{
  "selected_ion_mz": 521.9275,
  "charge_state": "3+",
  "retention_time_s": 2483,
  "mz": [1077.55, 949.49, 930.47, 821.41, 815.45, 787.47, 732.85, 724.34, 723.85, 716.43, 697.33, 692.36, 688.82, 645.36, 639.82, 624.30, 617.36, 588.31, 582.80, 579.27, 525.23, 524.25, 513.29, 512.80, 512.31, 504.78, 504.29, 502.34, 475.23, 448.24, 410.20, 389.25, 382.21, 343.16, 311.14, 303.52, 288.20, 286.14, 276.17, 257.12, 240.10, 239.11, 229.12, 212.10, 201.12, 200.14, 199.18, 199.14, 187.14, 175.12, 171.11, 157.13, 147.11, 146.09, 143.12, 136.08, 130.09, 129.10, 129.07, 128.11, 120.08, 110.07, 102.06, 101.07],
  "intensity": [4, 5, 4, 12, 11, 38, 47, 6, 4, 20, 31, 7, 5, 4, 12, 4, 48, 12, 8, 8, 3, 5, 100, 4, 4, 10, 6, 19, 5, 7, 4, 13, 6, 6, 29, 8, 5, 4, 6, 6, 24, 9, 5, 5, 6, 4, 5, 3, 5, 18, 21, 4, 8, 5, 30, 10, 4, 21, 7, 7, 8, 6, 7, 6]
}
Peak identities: 102.06 is E immonium | 143.12 is a2 | 171.11 is b2 | 175.12 is y1 | 286.14 is b3 | 288.20 is y2 | 448.24 is y3 | 579.27 is y4 | 582.80 is y10 2+ | 639.82 is y11 2+ | 688.82 is y12-NH3 2+ | 692.36 is y5 | 697.33 is y12 2+ | 723.85 is y13-H2O 2+ | 724.34 is y13-NH3 2+ | 732.85 is y13 2+ | 821.41 is y6 | 949.49 is y7 | 1077.55 is y9
Peptide: VADNSGAKELMC[Carbamidomethyl]IR
Assignment confidence: 99%
Could also be: none in contention
Matched intensity: 31%; Bonds covered: 12 of 13; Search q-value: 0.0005; Order not shown by the fragments: G6-A7
Probable second peptide in the scan: QQAVDITIR, 2+, precursor 522.30. Ions: 257.12 is b2 | 389.25 is y3 | 502.34 is y4 | 617.36 is y5 | 716.43 is y6 | 787.47 is y7

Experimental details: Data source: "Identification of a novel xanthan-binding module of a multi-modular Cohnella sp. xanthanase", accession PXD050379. The specimen is from Cohnella sp. Recorded for this sample: strain: 56 VKM B-36720; genome: JAZDQE000000000; material: culture supernatant (secretome); extract: in-gel tryptic digest. Cleavage enzyme: trypsin. Spectra were recorded on Q Exactive HF using HCD fragmentation.